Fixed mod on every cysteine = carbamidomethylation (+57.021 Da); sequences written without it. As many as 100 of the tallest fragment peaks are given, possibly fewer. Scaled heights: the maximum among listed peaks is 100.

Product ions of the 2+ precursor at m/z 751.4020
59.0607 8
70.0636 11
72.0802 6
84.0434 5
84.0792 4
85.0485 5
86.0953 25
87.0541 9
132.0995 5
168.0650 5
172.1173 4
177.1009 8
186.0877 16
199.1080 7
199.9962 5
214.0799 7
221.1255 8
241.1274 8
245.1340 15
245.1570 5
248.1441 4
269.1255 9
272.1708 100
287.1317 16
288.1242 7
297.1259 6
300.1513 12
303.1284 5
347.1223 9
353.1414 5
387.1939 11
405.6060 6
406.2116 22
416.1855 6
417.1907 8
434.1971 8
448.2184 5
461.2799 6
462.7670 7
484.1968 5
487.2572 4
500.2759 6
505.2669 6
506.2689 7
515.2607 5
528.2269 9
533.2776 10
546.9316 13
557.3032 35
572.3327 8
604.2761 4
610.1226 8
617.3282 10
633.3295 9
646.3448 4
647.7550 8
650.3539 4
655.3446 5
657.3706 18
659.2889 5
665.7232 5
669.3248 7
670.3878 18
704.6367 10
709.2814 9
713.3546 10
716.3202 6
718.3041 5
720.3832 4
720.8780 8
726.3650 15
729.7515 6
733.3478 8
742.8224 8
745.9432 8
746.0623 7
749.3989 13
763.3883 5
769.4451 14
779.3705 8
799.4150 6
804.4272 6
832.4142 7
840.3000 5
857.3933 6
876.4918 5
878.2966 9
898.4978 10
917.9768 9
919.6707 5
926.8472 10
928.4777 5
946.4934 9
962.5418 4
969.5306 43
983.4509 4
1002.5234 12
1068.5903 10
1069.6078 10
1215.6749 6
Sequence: ANTFVAEVLGLDPR (prob. 99%)
Modified residues: none
Chemical formula: C67H108N18O21
Calculated mass: 1500.7936 Da
Share of listed intensity explained: 45%
Bonds covered: 11 of 13
Interpreted peaks: 272.1708 y2 | 387.1939 y3 | 500.2759 y4 | 557.3032 y5 | 670.3878 y6 | 769.4451 y7 | 898.4978 y8 | 969.5306 y9 | 1068.5903 y10 | 1215.6749 y11 | 186.0877 b2 | 287.1317 b3 | 434.1971 b4 | 533.2776 b5 | 733.3478 b7 | 832.4142 b8 | 1002.5234 b10 | 650.3539 y12-17^2 | 269.1255 b3-18 | 416.1855 b4-18 | 515.2607 b5-18 | 716.3202 b7-17 | 928.4777 b9-17 | 300.1513 int VAE | 70.0636 Imm-P | 72.0802 Imm-V | 84.0434 Imm-E-18 | 86.0953 Imm-L/I | 87.0541 Imm-N

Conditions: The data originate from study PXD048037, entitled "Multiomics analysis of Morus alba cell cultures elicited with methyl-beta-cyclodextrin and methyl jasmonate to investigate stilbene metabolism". organism=Morus alba. Sample conditions: material: suspension culture cells; extract: total protein, phenol extraction, tryptic digest; time: 48 h. The protease used was trypsin. Acquisition details: instrument 6550 iFunnel Q-TOF LC/MS, fragmentation CID.